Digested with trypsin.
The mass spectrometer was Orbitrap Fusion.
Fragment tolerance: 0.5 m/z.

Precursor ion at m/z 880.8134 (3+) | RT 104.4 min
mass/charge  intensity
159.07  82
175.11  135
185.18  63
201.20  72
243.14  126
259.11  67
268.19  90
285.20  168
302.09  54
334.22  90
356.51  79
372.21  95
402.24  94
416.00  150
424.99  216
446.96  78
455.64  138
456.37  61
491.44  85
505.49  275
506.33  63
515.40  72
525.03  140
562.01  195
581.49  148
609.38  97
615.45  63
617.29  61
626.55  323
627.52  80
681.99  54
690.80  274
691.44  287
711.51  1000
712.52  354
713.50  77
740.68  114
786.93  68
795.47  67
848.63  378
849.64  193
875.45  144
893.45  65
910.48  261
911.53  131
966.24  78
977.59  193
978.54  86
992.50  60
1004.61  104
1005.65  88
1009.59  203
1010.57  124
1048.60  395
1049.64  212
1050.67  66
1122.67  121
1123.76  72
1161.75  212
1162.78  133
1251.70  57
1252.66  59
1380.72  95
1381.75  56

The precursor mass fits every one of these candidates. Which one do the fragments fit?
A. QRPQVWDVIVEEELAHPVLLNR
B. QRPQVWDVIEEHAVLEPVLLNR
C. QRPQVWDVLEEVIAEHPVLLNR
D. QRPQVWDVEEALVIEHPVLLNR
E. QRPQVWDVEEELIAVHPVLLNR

Best fit: C

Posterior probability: 0.99
Matched peaks: 711.51 y6, 1048.60 y9, 848.63 y7, 712.52 y6 M+1, 626.55 b10^2+, 505.49 b8^2+, 690.80 b11^2+, 910.48 b7, 424.99 y7^2+, 1161.75 y10, 1049.64 y9 M+1, 1009.59 b8, 562.01 b9^2+, 977.59 y8, 849.64 y7 M+1, 285.20 b2, 581.49 y10^2+, 525.03 y9^2+, 175.11 y1, 1162.78 y10 M+1, 911.53 b7 M+1, 1010.57 b8 M+1, 1122.67 b9, 740.68 b12^2+, 609.38 b5, 1380.72 b11, 402.24 y3, 268.19 b2-NH3, 978.54 y8 M+1, 159.07 immonium W, 356.51 y6^2+, 515.40 y4, 1123.76 b9 M+1, 795.47 b6, 893.45 b7-NH3, 992.50 b8-NH3, 1251.70 b10, 1381.75 b11 M+1, 681.99 b11-H2O^2+